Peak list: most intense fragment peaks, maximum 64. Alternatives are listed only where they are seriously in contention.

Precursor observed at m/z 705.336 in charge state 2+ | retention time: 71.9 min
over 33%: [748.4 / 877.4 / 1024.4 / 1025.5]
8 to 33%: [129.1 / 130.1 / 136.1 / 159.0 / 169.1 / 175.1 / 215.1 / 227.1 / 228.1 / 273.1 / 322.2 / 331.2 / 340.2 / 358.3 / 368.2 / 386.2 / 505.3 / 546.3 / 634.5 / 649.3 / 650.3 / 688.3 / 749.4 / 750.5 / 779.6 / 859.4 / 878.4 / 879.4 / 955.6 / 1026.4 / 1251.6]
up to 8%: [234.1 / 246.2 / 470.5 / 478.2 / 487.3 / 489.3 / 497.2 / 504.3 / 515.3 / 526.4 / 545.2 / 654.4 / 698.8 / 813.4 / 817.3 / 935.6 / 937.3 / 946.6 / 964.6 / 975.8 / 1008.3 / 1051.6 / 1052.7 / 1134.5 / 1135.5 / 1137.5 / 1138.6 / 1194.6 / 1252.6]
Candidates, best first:
1. GTGGIFEVCWNAR, 99%
Modifications: none | Theoretical neutral mass: 1408.6558 Da | Cleavages seen: 10 of 12 | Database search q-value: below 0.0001 | From protein: F-box-like/WD repeat-containing protein TBL1X (Tbl1x, Q9QXE7) | Neutral mass: 1408.657 Da | Order not shown by the fragments: G1-T2, W10-N11
Fragment assignments: [(175.1, "y1"), (246.2, "y2"), (546.3, "y4"), (649.3, "y5"), (748.4, "y6"), (877.4, "y7"), (1024.4, "y8"), (1137.5, "y9"), (1194.6, "y10"), (1251.6, "y11"), (273.1, "b4"), (386.2, "b5"), (859.4, "y7-18"), (368.2, "b5-18"), (515.3, "b6-18"), (358.3, "a5"), (505.3, "a6"), (650.3, "y5 isotope"), (749.4, "y6 isotope"), (878.4, "y7 isotope"), (1025.5, "y8 isotope"), (1252.6, "y11 isotope")]

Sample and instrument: The sample is from Mus musculus. Conditions of this sample: strain: TX1072 female embryonic stem cell line or derived clone; material: embryonic stem cell nuclear extract; extract: anti-FLAG immunoprecipitation, on-bead digest. Digest: trypsin. Acquisition details: instrument Orbitrap Fusion, fragmentation HCD. Fragment tolerance: 0.5 m/z.